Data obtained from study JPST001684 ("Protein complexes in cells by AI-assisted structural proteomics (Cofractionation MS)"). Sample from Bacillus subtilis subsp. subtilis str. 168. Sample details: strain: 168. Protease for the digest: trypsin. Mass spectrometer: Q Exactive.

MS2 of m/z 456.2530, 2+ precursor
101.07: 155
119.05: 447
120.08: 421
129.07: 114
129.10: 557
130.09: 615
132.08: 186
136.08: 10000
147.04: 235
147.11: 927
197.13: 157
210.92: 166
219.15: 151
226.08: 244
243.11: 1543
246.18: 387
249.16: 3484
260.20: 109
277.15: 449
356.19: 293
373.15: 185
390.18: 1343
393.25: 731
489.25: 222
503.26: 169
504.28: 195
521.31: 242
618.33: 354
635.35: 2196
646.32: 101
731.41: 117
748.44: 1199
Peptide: YLNQFVK
Estimated confidence: very strong, 99%
Mods: none; Molecular formula: C44H66N10O11; Error: +0.2 ppm; Bond coverage: 6 of 6; From protein: FMN-dependent NADH:quinone oxidoreductase 1 (azoR1, O35022); Residues: 83-89; Protein's organism: Bacillus subtilis
What each peak is: y1 +K at 147.11 | y2 +V at 246.18 | y3 +F at 393.25 | y4 +Q at 521.31 | y5 +N at 635.35 | y6 +L at 748.44 | b2 +YL at 277.15 | y1-H2O at 129.10 | y1-NH3 at 130.09 | y4-NH3 at 504.28 | y5-NH3 at 618.33 | y6-NH3 at 731.41 | a2 at 249.16 | NQ internal at 243.11 | LNQ internal at 356.19 | NQF internal at 390.18 | NQFV internal at 489.25 | imm Q at 101.07 | imm F at 120.08 | imm Y at 136.08